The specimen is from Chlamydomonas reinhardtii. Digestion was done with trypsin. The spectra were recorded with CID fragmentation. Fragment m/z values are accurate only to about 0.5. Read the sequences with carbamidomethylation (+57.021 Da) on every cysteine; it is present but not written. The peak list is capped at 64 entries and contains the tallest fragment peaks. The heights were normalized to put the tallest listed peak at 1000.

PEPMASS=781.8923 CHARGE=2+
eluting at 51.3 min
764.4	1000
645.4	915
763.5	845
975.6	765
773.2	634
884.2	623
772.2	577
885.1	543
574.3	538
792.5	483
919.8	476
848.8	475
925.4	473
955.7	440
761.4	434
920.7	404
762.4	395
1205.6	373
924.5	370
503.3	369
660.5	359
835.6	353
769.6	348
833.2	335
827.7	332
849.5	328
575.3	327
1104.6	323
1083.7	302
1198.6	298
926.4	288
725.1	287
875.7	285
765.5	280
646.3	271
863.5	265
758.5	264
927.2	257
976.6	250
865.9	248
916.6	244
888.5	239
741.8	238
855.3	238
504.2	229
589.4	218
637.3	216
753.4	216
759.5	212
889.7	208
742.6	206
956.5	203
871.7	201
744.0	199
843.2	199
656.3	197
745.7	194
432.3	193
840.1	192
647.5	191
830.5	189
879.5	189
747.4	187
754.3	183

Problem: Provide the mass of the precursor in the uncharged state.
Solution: Taking the proton mass 1.00728 off the m/z and then multiplying by 2 gives 1561.770 Da.

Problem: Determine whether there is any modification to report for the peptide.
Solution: No.

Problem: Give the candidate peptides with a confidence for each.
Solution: EEVTESDIAEIISK
Match probability: 99%

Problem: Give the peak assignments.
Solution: 589.4 = y5, 660.5 = y6, 773.2 = precursor-H2O 2+, 888.5 = y8, 975.6 = y9, 976.6 = y9 13C, 1104.6 = y10, 1198.6 = b11-H2O, 1205.6 = y11

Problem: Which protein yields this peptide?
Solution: Clp R domain-containing protein (CHLRE_02g090850v5, A0A2K3E193), residues 634 to 647.